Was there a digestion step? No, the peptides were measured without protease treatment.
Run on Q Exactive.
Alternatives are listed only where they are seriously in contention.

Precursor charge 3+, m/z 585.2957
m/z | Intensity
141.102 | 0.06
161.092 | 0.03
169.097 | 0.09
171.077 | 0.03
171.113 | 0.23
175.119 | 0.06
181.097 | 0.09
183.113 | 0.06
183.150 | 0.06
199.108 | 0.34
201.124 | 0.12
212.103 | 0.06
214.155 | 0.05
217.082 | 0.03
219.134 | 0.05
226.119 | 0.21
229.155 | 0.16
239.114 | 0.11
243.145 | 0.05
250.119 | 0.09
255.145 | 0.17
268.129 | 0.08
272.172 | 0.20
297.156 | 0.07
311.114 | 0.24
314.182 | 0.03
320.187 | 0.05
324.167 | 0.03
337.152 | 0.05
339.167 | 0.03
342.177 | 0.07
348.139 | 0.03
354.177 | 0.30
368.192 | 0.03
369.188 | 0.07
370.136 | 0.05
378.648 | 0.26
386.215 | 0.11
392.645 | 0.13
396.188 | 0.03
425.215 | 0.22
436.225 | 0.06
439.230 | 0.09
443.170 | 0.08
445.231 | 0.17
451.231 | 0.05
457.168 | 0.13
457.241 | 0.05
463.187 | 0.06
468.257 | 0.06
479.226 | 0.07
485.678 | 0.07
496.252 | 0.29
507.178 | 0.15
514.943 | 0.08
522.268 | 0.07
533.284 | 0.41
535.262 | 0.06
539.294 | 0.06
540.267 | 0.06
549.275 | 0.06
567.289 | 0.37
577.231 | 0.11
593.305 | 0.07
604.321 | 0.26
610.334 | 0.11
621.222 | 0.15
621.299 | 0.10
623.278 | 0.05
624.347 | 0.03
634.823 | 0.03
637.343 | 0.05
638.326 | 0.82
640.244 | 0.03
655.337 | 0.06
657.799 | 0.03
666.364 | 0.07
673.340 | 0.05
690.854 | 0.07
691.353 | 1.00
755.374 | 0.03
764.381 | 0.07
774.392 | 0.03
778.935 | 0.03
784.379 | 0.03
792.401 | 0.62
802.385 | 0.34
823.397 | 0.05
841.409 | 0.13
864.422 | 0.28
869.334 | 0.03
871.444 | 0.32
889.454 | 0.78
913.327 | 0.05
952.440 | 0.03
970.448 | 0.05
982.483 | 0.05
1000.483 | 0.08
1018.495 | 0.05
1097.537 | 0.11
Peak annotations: b2-H2O (183.11) | b2 (201.12) | y2 (255.15) | y6++ (297.16) | y3-H2O (324.17) | int. PPGS (339.17) | y3 (342.18) | y7++ (354.18) | int. SNPP (396.19) | b8-H2O++ (436.23) | b8++ (445.23) | y5 (496.25) | y6 (593.31) | b12-NH3++ (621.30) | b7-H2O (774.39) | b7 (792.40) | b8-H2O (871.44) | b8 (889.45)
Hits:
#1 LSHM[Oxidation]PLPPASNPPGSVH, 95%
Theoretical neutral mass: 1752.8617 Da
Precursor error: +2.0 ppm
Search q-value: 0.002
From protein: B-cell CLL/lymphoma 9-like protein (Bcl9l, Q67FY2)
Position in protein: 884-900
Order taken from the database: L1-S2, H3-P7, A9-S10, P13-G14, V16-H17